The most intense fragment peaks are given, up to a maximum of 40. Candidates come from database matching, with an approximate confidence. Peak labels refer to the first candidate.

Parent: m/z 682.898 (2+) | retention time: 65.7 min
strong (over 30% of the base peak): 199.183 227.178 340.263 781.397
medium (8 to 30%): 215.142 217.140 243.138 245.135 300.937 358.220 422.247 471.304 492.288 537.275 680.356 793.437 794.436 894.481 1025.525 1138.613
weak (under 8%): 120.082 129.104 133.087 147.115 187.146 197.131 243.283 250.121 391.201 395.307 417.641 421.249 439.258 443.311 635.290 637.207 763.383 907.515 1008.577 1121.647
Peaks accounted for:
- 147.115: y1
- 422.247: y4
- 537.275: y5
- 781.397: y7
- 391.201: y7^2+
- 894.481: y8
- 1025.525: y9
- 1138.613: y10
- 227.178: b2
- 340.263: b3
- 471.304: b4
- 129.104: y1-H2O
- 199.183: a2
- 443.311: a4
- 217.140: LM-CO internal
- 245.135: LM internal
- 358.220: ILM internal
- 635.290: PFN(deam)GAF internal
- 120.082: imm. F
Plausible peptides:
* IILMIPFN(deam)GAFK (confidence 99%)
Molecular formula: C67H105N13O15S
Theoretical neutral mass: 1363.7574 Da
Share of listed intensity explained: 71%
Backbone bonds with an ion: 7 of 11
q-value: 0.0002
Measured neutral mass: 1363.781 Da
Residues the ladder does not order: P6-F7, G9-F11

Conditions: Sample conditions: material: bacterial cells; medium: meat simulation medium; time: exponential growth phase. Protein cleavage by trypsin. MS/MS on Q Exactive HF-X, fragmentation by HCD.